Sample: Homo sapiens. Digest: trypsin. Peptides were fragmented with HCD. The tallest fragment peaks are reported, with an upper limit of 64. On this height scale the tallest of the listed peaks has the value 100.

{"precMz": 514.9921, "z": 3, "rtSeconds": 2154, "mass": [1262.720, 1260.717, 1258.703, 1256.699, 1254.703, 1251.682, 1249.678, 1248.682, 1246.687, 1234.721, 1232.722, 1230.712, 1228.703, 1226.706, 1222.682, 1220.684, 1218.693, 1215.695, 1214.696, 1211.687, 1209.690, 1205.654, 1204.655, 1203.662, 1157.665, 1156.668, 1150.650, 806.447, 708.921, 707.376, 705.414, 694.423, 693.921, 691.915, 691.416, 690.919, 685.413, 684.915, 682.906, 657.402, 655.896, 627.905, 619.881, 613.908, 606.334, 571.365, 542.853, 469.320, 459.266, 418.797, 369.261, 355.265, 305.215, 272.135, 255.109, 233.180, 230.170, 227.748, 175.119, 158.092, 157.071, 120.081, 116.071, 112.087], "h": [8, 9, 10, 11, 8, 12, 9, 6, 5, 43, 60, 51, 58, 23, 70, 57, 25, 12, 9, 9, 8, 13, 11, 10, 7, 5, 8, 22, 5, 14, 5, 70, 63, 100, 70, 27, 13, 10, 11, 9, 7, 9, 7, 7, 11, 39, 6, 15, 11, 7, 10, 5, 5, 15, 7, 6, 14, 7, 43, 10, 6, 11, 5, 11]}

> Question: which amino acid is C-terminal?
R = arginine.

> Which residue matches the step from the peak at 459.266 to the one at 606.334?
The distance between the peaks is 147.068, which fits the residue mass of phenylalanine (F), 147.068.

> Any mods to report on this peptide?
Yes, it is modified: a TMTpro tag on the N-terminus and a TMTpro tag on K1.

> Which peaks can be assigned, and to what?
{"175.119": "y1 +R", "459.266": "y4 +GLN", "606.334": "y5 +F", "707.376": "y6 +T", "806.447": "y7 +V", "369.261": "b1++ +[TMTpro]-K[TMTpro]", "418.797": "b2++ +V", "469.320": "b3++ +T", "542.853": "b4++ +F", "571.365": "b5++ +G", "627.905": "b6++ +L", "158.092": "y1-NH3", "272.135": "y2-NH3", "112.087": "Imm-R-NH3", "120.081": "Imm-F", "305.215": "cleaved tag"}

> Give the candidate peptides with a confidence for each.
[TMTpro]-K[TMTpro]VTFGLNR (0.99)

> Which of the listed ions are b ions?
b1, b2, b3, b4, b5 and b6.